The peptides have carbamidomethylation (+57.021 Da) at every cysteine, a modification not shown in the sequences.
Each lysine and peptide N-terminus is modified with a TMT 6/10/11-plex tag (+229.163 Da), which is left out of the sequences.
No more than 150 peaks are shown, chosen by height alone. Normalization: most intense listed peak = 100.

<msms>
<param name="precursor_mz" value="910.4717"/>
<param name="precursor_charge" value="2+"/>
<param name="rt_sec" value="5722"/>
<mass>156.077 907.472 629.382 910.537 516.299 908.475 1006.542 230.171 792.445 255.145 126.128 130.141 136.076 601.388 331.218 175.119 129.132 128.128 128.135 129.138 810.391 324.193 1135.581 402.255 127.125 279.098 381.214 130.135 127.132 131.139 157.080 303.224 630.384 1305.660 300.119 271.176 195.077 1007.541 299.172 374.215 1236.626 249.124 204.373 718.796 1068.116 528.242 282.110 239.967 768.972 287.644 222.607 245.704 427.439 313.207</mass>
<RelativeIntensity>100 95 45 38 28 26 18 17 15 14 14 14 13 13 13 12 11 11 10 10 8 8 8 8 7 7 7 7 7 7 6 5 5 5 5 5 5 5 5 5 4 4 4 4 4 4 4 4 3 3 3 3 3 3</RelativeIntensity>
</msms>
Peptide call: TANLYDVETSELVH [99%]
Modified residues: only the fixed ones | Molecular formula: C77[13C]4H127N18[15N]O28 | Calculated monoisotopic mass: 1818.9202 Da | Bonds covered: 11 of 13 | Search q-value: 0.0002 | Protein match: WD repeat-containing protein 37 (Wdr37, Q8CBE3) | Location: 306-319 | Taxon: Mus musculus | Stretches of unproven order: S10-L12
Assignments:
156.077 y1
255.145 y2
331.218 b1
402.255 b2
516.299 b3
629.382 b4
792.445 b5
907.472 b6
1006.542 b7
1135.581 b8
1236.626 b9
1305.660 b10-H2O
303.224 a1
601.388 a4
279.098 YD internal
299.172 ANL internal
136.076 imm Y
230.171 tag ion
126.128 tag reporter
127.125 tag reporter
127.132 tag reporter
128.128 tag reporter
128.135 tag reporter
129.132 tag reporter
129.138 tag reporter
130.135 tag reporter
130.141 tag reporter
131.139 tag reporter
157.080 y1 M+1
630.384 b4 M+1
908.475 b6 M+1
1007.541 b7 M+1

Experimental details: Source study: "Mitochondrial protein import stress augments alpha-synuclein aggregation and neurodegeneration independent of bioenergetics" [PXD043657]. Organism: Mus musculus. The sample: material: spinal cord, Triton X-100 insoluble fraction; extract: 0.5% Triton X-100 insoluble fraction. Peptides were produced with trypsin as the protease. Instrument for these spectra: Orbitrap Fusion Lumos.